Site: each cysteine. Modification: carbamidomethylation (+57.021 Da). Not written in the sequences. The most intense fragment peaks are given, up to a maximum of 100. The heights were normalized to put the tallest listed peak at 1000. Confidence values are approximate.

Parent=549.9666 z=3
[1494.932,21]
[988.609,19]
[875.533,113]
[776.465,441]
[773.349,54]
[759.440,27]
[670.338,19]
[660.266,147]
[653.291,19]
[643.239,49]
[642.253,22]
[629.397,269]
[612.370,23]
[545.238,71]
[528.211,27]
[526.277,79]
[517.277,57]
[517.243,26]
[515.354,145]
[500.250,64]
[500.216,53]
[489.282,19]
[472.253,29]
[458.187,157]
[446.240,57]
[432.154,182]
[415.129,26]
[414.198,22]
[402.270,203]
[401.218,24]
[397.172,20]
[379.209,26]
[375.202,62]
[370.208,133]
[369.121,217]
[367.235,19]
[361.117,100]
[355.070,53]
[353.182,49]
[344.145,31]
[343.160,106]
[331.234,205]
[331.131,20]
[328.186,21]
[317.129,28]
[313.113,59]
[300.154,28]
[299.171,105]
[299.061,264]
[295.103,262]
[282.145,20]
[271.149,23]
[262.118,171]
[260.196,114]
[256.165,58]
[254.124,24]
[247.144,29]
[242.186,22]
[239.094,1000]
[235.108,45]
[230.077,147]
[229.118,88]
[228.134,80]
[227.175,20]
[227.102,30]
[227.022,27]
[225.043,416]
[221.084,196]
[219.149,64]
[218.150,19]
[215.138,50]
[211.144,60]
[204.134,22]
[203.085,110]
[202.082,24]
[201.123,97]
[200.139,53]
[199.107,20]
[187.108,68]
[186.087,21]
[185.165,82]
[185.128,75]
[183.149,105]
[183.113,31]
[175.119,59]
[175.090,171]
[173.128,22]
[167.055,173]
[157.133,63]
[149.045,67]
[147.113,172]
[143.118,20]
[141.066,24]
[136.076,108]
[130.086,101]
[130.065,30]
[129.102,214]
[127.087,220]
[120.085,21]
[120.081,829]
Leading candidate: AMNDIDIVFNLAALK [0.99]
Chemical formula: C74H122N18O22S; Precursor error: +4.7 ppm; Intensity explained: 47%; Backbone bonds with an ion: 13 of 14; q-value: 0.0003; Organism: Acetivibrio thermocellus; Observed mass: 1646.878 Da; Order not shown by the fragments: A1-M2
Ions assigned: 147.113 [y1] | 260.196 [y2] | 331.234 [y3] | 402.270 [y4] | 515.354 [y5] | 629.397 [y6] | 776.465 [y7] | 875.533 [y8] | 988.609 [y9] | 203.085 [b2] | 317.129 [b3] | 432.154 [b4] | 545.238 [b5] | 660.266 [b6] | 773.349 [b7] | 129.102 [y1-H2O] | 130.086 [y1-NH3] | 242.186 [y2-H2O] | 612.370 [y6-NH3] | 759.440 [y7-NH3] | 415.129 [b4-NH3] | 528.211 [b5-NH3] | 642.253 [b6-H2O] | 643.239 [b6-NH3] | 175.090 [a2] | 517.243 [a5] | 256.165 [int(LAA)] | 299.171 [int(NLA)] | 328.186 [int(DIV)] | 343.160 [int(NDI)] | 344.145 [int(DID)] | 361.117 [int(MND)] | 370.208 [int(NLAA)] | 375.202 [int(FNL)] | 446.240 [int(FNLA)] | 458.187 [int(NDID)] | 120.081 [immonium F]

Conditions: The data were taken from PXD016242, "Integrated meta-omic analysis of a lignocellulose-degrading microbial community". Experimental condition: organism: SEM1b microbial consortium (Ruminiclostridium thermocellum, Coprothermobacter proteolyticus, Methanothermobacter thermautotrophicus and others); material: cells from culture; medium: spruce cellulose medium; time: 13 h. Digestion: trypsin. The spectra come from Q Exactive, and fragmentation was by HCD.